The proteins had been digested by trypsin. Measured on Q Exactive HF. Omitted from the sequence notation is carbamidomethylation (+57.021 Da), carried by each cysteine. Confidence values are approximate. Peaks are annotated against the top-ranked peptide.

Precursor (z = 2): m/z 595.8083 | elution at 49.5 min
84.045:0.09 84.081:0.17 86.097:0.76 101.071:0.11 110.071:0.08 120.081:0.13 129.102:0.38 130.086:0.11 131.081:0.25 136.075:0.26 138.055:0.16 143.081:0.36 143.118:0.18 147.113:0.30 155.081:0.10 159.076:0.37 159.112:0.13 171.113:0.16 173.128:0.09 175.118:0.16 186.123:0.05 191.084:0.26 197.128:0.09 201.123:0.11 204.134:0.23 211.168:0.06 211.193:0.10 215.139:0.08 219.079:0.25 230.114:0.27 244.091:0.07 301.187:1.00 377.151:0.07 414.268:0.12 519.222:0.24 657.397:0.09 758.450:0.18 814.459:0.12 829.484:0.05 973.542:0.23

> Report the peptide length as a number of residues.
It has 12 residues.

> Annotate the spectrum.
147.11 y1 +K
204.13 y2 +G
301.19 y3 +P
414.27 y4 +L
814.46 y8
159.08 b2 +SA
230.11 b3 +A
377.15 b4 +M(ox)
129.10 y1-H2O
130.09 y1-NH3
186.12 y2-H2O
131.08 a2
143.08 internal AA
155.08 internal PG
191.08 internal AM(ox)-CO
219.08 internal AM(ox)
84.05 E-H2O immonium
84.08 K-NH3 immonium
86.10 L/I immonium

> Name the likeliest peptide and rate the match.
* SAAM(ox)ASEILPGK (prob. 99%)